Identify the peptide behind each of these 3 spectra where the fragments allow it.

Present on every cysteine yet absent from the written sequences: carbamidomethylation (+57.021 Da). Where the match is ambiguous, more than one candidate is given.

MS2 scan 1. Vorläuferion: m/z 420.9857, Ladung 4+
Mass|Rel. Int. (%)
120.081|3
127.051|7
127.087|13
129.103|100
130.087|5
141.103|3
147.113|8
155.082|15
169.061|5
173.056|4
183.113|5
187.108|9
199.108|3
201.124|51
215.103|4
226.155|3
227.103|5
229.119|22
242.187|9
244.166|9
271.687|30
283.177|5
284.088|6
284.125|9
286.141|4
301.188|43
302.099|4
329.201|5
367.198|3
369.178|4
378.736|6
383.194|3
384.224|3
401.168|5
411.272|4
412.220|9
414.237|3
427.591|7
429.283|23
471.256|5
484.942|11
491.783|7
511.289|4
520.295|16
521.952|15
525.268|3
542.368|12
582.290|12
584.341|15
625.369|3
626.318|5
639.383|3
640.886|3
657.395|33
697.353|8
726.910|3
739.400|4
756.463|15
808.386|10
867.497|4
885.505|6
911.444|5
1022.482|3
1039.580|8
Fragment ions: 147.11 = y1, 244.17 = y2, 301.19 = y3, 429.28 = y4, 542.37 = y5, 271.69 = y5++, 657.40 = y6, 329.20 = y6++, 756.46 = y7, 378.74 = y7++, 885.51 = y8, 491.78 = y9++, 1039.58 = y10, 520.30 = y10++, 584.34 = y11++, 640.89 = y12++, 427.59 = y12+++, 726.91 = y14++, 484.94 = y14+++, 229.12 = b2, 286.14 = b3, 401.17 = b4, 129.10 = y1-H2O, 130.09 = y1-NH3, 226.16 = y2-H2O, 283.18 = y3-H2O, 411.27 = y4-H2O, 639.38 = y6-H2O, 867.50 = y8-H2O, 511.29 = y10-H2O++, 201.12 = a2, 127.09 = int GP-CO, 155.08 = int GP, 173.06 = int GD, 187.11 = int VD-CO, 199.11 = int PE-CO, 215.10 = int VD, 227.10 = int PE, 242.19 = int LK, 284.09 = int EGD-H2O, 284.13 = int GPE, 302.10 = int EGD, 383.19 = int GPEV, 412.22 = int KGPE, 414.24 = int GDLK
Best match: VEGDLKGPEVDIKGPK
Confidence in the match: weak
Lower-ranked matches: VEGDLKGPEVDLKGPK (weak)
Mass alone cannot separate the I and L versions.

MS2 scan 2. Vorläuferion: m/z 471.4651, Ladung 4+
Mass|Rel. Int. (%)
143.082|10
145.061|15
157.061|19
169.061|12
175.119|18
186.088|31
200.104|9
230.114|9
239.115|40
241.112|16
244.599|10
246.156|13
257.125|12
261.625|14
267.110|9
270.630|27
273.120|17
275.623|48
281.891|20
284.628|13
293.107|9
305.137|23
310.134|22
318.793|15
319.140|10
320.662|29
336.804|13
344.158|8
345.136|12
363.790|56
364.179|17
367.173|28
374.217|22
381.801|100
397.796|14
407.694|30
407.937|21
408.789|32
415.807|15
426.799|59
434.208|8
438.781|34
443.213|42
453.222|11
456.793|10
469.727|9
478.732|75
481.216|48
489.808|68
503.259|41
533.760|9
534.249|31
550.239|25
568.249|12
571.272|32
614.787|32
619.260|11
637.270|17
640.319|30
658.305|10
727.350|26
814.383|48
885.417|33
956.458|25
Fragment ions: 175.12 = y1, 246.16 = y2, 374.22 = y3, 503.26 = y4, 640.32 = y5, 320.66 = y5++, 727.35 = y6, 364.18 = y6++, 814.38 = y7, 407.69 = y7++, 885.42 = y8, 443.21 = y8++, 956.46 = y9, 478.73 = y9++, 571.27 = y11++, 614.79 = y12++, 658.31 = y13++, 239.12 = b2, 367.17 = b3, 481.22 = b4, 241.11 = b4++, 568.25 = b5, 284.63 = b5++, 434.21 = y8-H2O++, 469.73 = y9-H2O++, 533.76 = y10-H2O++, 534.25 = y10-NH3++, 550.24 = b5-H2O, 275.62 = b5-H2O++, 637.27 = b6-H2O, 319.14 = b6-H2O++, 453.22 = a4, 143.08 = int AA, 145.06 = int SG, 186.09 = int GQ, 200.10 = int QA, 230.11 = int TQ, 257.13 = int GQA, 267.11 = int HE, 273.12 = int SGQ, 344.16 = int TQN
Best match: HTQNSSSGQAASSHEQAR
Confidence in the match: very strong
Precursor mass error: -0.0 ppm; Cleavages seen: 15 of 17

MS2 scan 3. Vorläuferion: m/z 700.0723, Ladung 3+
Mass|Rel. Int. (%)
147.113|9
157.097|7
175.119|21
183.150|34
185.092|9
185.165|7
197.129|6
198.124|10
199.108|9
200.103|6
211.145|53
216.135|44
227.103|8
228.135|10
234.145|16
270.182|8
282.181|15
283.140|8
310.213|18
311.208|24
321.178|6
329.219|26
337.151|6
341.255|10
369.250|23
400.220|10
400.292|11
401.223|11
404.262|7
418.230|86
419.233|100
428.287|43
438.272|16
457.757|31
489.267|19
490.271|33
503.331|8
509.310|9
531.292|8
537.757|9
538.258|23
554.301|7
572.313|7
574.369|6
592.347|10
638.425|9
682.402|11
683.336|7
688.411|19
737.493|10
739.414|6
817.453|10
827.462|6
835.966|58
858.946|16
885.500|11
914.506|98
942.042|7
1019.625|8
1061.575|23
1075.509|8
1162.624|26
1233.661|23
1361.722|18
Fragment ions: 175.12 = y1, 404.26 = y3, 503.33 = y4, 574.37 = y5, 688.41 = y6, 817.45 = y7, 914.51 = y8, 457.76 = y8++, 1061.58 = y9, 531.29 = y9++, 1162.62 = y10, 1233.66 = y11, 1361.72 = y12, 835.97 = y15++, 885.50 = y16++, 942.04 = y17++, 216.14 = b2, 329.22 = b3, 428.29 = b4, 638.43 = b6, 737.49 = b7, 369.25 = b7++, 198.12 = b2-H2O, 199.11 = b2-NH3, 311.21 = b3-H2O, 1019.63 = b10-H2O, 400.29 = a4, 183.15 = int PL-CO, 197.13 = int VP, 200.10 = int QA, 211.15 = int PL, 227.10 = int PE, 228.14 = int VQ, 310.21 = int LVP, 341.26 = int KLV, 400.22 = int VQAT, 438.27 = int PLVQ, 509.31 = int PLVQA
Best match: SKLVPLVQATFPENAVTKR
Confidence in the match: very strong
Precursor mass error: +0.2 ppm; Cleavages seen: 15 of 18

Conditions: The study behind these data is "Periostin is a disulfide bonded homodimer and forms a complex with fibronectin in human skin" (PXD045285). Material from Homo sapiens was analysed. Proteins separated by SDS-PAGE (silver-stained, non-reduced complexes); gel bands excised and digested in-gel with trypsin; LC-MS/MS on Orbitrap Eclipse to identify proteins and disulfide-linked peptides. Proteins were cut into peptides with trypsin. The mass spectrometer used was Orbitrap Eclipse, with HCD as the fragmentation method.